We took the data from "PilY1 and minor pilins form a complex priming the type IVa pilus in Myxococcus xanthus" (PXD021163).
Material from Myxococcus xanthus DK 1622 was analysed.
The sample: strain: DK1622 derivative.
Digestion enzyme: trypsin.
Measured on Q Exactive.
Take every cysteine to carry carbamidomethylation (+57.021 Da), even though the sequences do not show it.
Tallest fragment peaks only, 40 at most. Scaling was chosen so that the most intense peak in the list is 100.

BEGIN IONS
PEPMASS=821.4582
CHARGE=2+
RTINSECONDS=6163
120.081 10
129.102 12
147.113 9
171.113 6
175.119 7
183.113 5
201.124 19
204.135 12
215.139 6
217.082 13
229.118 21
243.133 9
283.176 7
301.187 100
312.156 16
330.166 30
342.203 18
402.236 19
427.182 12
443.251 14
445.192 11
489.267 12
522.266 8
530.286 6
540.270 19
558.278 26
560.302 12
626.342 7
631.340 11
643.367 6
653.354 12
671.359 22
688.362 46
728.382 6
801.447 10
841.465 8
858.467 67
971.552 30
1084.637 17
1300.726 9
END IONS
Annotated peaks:
  147.113 y1
  204.135 y2
  301.187 y3
  402.236 y4
  489.267 y5
  560.302 y6
  631.340 y7
  688.362 y8
  801.447 y9
  858.467 y10
  971.552 y11
  1084.637 y12
  229.118 b2
  342.203 b3
  558.278 b5
  671.359 b6
  841.465 b8
  129.102 y1-H2O
  283.176 y3-H2O
  540.270 b5-H2O
  653.354 b6-H2O
  201.124 a2
  530.286 a5
  643.367 a6
  171.113 internal-LG
  215.139 internal-EL-CO
  217.082 internal-SE
  243.133 internal-EL
  312.156 internal-ISE-H2O
  330.166 internal-ISE
  443.251 internal-ISEL
  445.192 internal-DISE
Call: LDISELLGLGAASTPGK, 0.99
Formula: C72H124N18O25
Mass error: +2.0 ppm
Backbone bonds with an ion: 14 of 16